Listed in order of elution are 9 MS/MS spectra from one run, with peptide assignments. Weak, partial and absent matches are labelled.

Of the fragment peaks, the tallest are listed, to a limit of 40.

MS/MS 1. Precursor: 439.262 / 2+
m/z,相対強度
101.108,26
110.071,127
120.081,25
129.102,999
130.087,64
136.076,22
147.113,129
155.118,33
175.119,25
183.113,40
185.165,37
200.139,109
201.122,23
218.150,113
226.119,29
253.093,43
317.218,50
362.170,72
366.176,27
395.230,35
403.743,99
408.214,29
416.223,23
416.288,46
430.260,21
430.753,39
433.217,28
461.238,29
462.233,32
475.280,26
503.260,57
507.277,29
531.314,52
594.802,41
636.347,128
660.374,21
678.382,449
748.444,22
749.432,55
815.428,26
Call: AKFDVVAK
Reliability: 0.99
Other candidates: none close
Modifications: none
Elemental formula: C41H68N10O11
Share of listed intensity explained: 74%
Source protein: SusE outer membrane protein domain-containing protein (DWX27_10565, A0A412P9G8)
Protein positions: 110-117
Labelled peaks:
y(1): 147.11
y(2): 218.15
y(3): 317.22
y(4): 416.29
y(5): 531.31
y(6): 678.38
y(7)++: 403.74
b(2): 200.14
b(4): 462.23
b(6): 660.37
y(1)-H2O: 129.10
y(1)-NH3: 130.09
y(2)-NH3: 201.12
y(7)-NH3++: 395.23
b(2)-NH3: 183.11
parent-H2O++: 430.26
int FDV: 362.17
int FDVV: 461.24
immonium K: 101.11
immonium F: 120.08

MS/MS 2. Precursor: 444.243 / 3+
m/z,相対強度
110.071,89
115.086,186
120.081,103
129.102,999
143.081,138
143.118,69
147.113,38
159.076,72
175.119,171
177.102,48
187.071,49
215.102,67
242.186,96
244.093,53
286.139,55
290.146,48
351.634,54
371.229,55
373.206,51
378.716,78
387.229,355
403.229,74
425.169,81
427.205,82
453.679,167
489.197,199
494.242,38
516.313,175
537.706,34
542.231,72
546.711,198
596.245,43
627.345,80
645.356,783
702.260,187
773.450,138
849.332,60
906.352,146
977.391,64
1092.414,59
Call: no peptide assigned
Some peaks fit a peptide that may have been co-isolated: AAVDAGFC(cam)DHDR [z=3] - b(2) 143.08, y(1) 175.12, y(2) 290.15, y(3) 427.21, y(4) 542.23, y(5) 702.26, y(6) 849.33, y(7) 906.35, y(8) 977.39, y(9) 1092.41

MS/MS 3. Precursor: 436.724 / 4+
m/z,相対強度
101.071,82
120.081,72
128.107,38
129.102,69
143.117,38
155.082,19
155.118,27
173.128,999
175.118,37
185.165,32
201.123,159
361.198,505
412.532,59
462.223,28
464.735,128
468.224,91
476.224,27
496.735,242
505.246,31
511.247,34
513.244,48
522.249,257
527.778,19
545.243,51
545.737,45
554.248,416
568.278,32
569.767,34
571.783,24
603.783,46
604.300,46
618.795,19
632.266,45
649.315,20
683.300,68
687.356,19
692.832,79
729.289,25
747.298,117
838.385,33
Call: VLFSEDHIQETNRR
Reliability: 0.90
Other candidates: none close
Modifications: none
Elemental formula: C74H118N24O25
Share of listed intensity explained: 9%
Source protein: Thymidine kinase (tdk, A0A412YFH0)
Protein positions: 2-15
Labelled peaks:
y(1): 175.12
y(10)++: 649.32
y(11)++: 692.83
y(11)+++: 462.22
y(12)+++: 511.25
a(2): 185.17
immonium Q: 101.07
immonium F: 120.08

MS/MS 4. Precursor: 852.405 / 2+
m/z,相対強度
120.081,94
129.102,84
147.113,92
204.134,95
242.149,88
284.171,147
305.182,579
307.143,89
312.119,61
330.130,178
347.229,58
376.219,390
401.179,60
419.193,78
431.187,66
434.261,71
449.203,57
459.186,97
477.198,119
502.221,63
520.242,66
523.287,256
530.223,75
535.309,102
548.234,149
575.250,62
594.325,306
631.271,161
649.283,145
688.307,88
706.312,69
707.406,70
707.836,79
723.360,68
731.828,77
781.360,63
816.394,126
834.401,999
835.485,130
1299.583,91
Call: AAVYSGEKGYEELC(cam)K
Reliability: 0.90
Other candidates: none close
Modifications: carbamidomethylation on C14
Elemental formula: C74H114N18O26S
Share of listed intensity explained: 10%
Labelled peaks:
y(1): 147.11
y(2): 307.14
y(11): 1299.58
y(12)++: 731.83
y(13)++: 781.36
b(3): 242.15
y(1)-H2O: 129.10

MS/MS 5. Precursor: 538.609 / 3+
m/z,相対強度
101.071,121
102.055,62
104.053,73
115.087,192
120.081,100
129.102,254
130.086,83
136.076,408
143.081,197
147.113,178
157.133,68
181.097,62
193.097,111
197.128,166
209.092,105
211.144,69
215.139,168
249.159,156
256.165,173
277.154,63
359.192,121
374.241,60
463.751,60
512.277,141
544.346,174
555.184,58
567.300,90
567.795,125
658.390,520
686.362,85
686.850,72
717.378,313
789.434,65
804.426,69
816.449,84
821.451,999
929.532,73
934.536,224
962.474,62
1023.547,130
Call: ELGYQPHTLEEGIK
Reliability: 0.90
Other candidates: none close
Modifications: none
Elemental formula: C72H112N18O24
Share of listed intensity explained: 30%
Labelled peaks:
y(1): 147.11
y(7): 789.43
y(8)++: 463.75
y(9): 1023.55
y(9)++: 512.28
y(1)-H2O: 129.10
y(1)-NH3: 130.09
y(10)-H2O++: 567.30
y(10)-NH3++: 567.80
a(1): 102.06
a(2): 215.14
immonium Q: 101.07
immonium Y: 136.08
Probable co-eluting peptide: AAIYNGLQVK [z=2] - b(2) 143.08, b(3) 256.17, y(3) 374.24, y(5) 544.35, y(6) 658.39, y(7) 821.45, y(8) 934.54

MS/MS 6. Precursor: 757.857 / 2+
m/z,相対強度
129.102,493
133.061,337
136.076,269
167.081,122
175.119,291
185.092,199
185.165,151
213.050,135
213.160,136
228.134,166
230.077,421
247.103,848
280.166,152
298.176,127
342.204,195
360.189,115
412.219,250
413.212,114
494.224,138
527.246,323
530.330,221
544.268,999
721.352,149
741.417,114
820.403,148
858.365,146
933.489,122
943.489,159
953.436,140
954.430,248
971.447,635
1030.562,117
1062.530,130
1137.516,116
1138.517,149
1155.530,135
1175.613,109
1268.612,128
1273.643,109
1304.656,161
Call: YSKDYSNLPSINN
Reliability: 0.99
Other candidates: none close
Modifications: none
Elemental formula: C66H99N17O24
Share of listed intensity explained: 64%
Labelled peaks:
y(1): 133.06
y(2): 247.10
y(3): 360.19
y(5): 544.27
b(4): 494.22
b(7): 858.37
b(8): 971.45
b(10): 1155.53
b(11): 1268.61
y(2)-NH3: 230.08
y(5)-NH3: 527.25
b(8)-H2O: 953.44
b(10)-H2O: 1137.52
int PS-H2O: 167.08
int PS: 185.09
int NL: 228.13
int LPS-H2O: 280.17
int LPS: 298.18
int SNLP: 412.22
immonium Y: 136.08
b(10)-H2O M+1: 1138.52

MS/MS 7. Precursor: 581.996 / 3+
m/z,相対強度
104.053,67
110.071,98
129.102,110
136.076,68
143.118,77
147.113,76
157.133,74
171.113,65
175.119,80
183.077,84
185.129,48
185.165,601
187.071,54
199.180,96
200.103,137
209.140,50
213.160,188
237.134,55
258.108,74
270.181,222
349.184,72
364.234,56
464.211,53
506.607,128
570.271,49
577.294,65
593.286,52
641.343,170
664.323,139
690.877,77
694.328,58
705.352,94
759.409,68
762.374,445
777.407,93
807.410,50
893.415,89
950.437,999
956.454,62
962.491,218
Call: LLHVPERADIPENIK
Reliability: 0.90
Other candidates: none close
Modifications: none
Elemental formula: C78H130N22O23
Share of listed intensity explained: 16%
Source protein: Small ribosomal subunit protein uS4 (rpsD, A0A139L2R5)
Protein positions: 177-191
Labelled peaks:
y(1): 147.11
y(11)++: 641.34
y(12)++: 690.88
y(13)++: 759.41
y(13)+++: 506.61
b(3): 364.23
y(1)-H2O: 129.10
a(2): 199.18
immonium H: 110.07

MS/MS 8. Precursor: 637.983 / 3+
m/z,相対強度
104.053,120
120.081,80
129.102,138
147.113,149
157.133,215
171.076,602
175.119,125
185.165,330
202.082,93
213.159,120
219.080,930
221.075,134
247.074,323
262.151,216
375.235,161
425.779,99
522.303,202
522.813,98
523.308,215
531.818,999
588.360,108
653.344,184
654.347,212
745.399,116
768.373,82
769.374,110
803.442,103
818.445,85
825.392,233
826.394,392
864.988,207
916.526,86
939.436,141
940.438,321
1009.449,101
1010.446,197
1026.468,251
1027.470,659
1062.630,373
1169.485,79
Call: ENPSHIGVAFDPAGPTFR
Reliability: 0.60
Other candidates: none close
Labelled peaks:
y(1): 175.12
y(7): 745.40
immonium F: 120.08
Probable co-eluting peptide: DMSNGDMFLSR [z=2] - b(2) 247.07, y(2) 262.15, y(3) 375.24, y(4) 522.30, y(5) 653.34, y(6) 768.37, y(7) 825.39, y(8) 939.44, y(9) 1026.47

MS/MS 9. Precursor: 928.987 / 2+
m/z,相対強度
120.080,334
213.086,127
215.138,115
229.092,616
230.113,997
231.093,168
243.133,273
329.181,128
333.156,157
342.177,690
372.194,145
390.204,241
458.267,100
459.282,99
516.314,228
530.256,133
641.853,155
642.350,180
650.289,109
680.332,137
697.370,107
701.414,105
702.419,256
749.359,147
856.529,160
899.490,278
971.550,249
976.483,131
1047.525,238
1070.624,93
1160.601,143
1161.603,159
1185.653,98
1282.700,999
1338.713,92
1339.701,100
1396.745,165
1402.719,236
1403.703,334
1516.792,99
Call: NNLLGNALANIVM(ox)ANGNK
Reliability: 0.90
Other candidates: none close
Modifications: oxidation on M13
Elemental formula: C77H133N25O26S
Share of listed intensity explained: 30%
Source protein: Arginine--tRNA ligase (argS, A0A6N2UXY6)
Protein positions: 138-155
Labelled peaks:
y(6): 650.29
y(7): 749.36
y(9): 976.48
y(10): 1047.53
y(11): 1160.60
y(14): 1402.72
b(2): 229.09
b(3): 342.18
b(7): 697.37
y(14)-CH4SO: 1338.71
b(7)-NH3: 680.33
y(11) M+1: 1161.60
Probable co-eluting peptide: ELFANPDVDGGLIGGAALK [z=2] - b(2) 243.13, b(3) 390.20, y(6) 516.31, y(10) 856.53, y(11) 971.55, y(12) 1070.62, y(13) 1185.65, y(14) 1282.70, y(15) 1396.75

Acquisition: Protease for the digest: trypsin. The instrument in this experiment was Orbitrap Exploris 480; ions were fragmented by HCD.